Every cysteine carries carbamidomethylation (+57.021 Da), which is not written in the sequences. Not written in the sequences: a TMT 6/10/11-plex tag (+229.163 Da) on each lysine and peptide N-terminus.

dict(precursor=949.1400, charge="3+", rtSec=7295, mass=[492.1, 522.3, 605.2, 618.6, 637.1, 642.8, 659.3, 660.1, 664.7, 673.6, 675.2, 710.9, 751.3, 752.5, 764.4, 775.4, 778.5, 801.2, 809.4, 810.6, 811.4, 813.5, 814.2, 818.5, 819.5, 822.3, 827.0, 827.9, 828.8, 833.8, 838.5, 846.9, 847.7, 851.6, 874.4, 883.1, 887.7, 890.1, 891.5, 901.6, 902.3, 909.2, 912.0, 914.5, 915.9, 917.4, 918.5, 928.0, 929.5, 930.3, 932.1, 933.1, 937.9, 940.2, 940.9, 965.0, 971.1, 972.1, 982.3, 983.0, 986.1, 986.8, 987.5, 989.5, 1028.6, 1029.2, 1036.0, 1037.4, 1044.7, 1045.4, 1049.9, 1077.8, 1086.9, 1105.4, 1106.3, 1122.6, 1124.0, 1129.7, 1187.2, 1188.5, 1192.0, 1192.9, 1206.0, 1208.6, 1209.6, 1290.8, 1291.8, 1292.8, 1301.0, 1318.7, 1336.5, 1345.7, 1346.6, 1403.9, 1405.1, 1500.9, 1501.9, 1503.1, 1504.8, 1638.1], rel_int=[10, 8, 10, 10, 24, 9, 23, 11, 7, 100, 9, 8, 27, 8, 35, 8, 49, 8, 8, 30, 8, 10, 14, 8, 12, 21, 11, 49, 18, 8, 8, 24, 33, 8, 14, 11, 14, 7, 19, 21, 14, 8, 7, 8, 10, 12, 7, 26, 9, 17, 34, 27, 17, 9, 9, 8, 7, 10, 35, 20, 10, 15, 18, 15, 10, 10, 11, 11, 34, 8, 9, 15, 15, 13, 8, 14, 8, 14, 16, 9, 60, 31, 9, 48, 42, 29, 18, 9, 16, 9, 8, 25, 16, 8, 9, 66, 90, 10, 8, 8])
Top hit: YEDNACPEHPIVFGLTVAEVEAR (near certain)
Modified residues: only the fixed ones | Molecular formula: C123[13C]4H194N31[15N]O40S | Calculated mass: 2844.3955 Da | Mass error: +0.9 ppm | Explained intensity: 47% | Backbone bonds with an ion: 16 of 22
Marked peaks: 522.3: b_2; 673.6: b_9^2+; 751.3: b_4 or y_14^2+; 778.5: b_11^2+; 822.3: b_5; 827.9: b_12^2+; 874.4: y_8; 901.6: b_13^2+; 930.3: b_14^2+; 982.3: b_6; 986.8: b_15^2+; 987.5: y_9; 1037.4: b_16^2+; 1044.7: y_10; 1077.8: b_17-18^2+; 1086.9: b_17^2+; 1105.4: y_20^2+; 1192.0: y_11; 1192.9: y_11 M+1; 1208.6: b_8; 1209.6: b_8 M+1; 1290.8: y_12; 1291.8: y_12 M+1; 1301.0: b_21^2+; 1336.5: b_22^2+; 1345.7: b_9; 1346.6: b_9 M+1; 1403.9: y_13; 1500.9: y_14; 1638.1: y_15

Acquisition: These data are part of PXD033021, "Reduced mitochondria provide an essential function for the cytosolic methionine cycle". Source species: Paratrimastix pyriformis. Sample conditions: material: cells; tmt channels: differential centrifugation subcellular fractions (LOPIT). The enzyme used for digestion was trypsin. Mass spectrometer Orbitrap Fusion, fragmentation CID. Fragment m/z values are accurate only to about 0.5.